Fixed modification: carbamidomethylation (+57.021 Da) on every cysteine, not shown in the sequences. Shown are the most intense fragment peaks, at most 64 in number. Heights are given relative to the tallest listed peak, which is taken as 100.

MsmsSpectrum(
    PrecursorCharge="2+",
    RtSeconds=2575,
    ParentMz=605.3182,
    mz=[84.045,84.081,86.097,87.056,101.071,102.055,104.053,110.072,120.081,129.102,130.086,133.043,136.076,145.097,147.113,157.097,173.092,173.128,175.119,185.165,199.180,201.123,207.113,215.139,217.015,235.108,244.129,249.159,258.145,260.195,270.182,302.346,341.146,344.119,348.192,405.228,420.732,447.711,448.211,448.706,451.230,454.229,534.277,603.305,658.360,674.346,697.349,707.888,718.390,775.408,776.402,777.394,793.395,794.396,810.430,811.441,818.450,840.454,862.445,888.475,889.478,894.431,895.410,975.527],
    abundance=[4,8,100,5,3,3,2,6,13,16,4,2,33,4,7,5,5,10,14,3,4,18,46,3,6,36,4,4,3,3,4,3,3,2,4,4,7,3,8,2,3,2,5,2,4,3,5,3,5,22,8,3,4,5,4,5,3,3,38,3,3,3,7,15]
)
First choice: AYLSGLAEMVR
Reliability: very strong, 99%
Modified residues: none | Explained intensity: 63% | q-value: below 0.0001 | Taxon: Giardia duodenalis | Neutral mass: 1208.622 Da
Peak assignments:
86.097  L/I immonium
207.113  a2
862.445  y8
235.108  b2
136.076  Y immonium
775.408  y7
201.123  internal LS
975.527  y9
175.119  y1
173.128  internal LS-CO
718.390  y6
658.360  b7-H2O
348.192  b3
405.228  y3
84.045  E-H2O immonium
102.055  E immonium
258.145  internal LSG
104.053  M immonium
Further peaks fit a co-eluting peptide: DLKPENLLLTANNDIK (3+), giving y1 147.113, y2 260.195, y5 603.305, y6 674.346, b6 697.349, b7 810.430, y8 888.475

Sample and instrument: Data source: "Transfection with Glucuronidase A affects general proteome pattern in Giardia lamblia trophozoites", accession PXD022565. The biological source of the sample is Giardia duodenalis assemblage B. Enzyme used for proteolysis: trypsin. MS/MS on Q Exactive HF, fragmentation by HCD.